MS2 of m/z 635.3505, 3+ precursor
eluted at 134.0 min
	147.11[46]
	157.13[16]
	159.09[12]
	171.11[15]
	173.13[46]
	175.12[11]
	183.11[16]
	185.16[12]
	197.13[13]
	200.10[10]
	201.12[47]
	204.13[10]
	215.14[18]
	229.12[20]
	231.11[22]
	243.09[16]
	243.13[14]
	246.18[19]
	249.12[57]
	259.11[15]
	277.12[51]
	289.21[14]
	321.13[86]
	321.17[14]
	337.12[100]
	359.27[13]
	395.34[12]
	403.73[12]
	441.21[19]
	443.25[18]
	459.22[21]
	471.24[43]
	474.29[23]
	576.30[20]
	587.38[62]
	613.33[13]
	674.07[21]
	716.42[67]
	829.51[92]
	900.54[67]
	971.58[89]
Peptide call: EFLSLGSAQAALEIDIVK, 0.99
Modifications: none; Formula: C86H142N20O28; Calculated monoisotopic mass: 1903.0302 Da; Mass error: -0.3 ppm; Matched intensity: 63%; Organism: Bdellovibrio bacteriovorus; Neutral mass: 1903.030 Da
Matched peaks: {"829.51": "y7", "971.58": "y9", "900.54": "y8", "716.42": "y6", "587.38": "y5", "249.12": "a2", "277.12": "b2", "201.12": "int. LS", "147.11": "y1", "173.13": "int. LS-CO", "474.29": "y4", "459.22": "b4-H2O", "229.12": "int. ID", "246.18": "y2", "215.14": "int. LE-CO", "183.11": "int. LS-H2O", "171.11": "int. LG", "259.11": "b2-H2O", "243.13": "int. LE", "359.27": "y3", "200.10": "int. AQ"}

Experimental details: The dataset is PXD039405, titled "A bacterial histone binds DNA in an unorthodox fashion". The sample: organism: Bdellovibrio bacteriovorus; material: cells; extract: whole cell extract; method: Q Exactive, HCD, 120 min gradient. The digestion used trypsin. The method of fragmentation was HCD.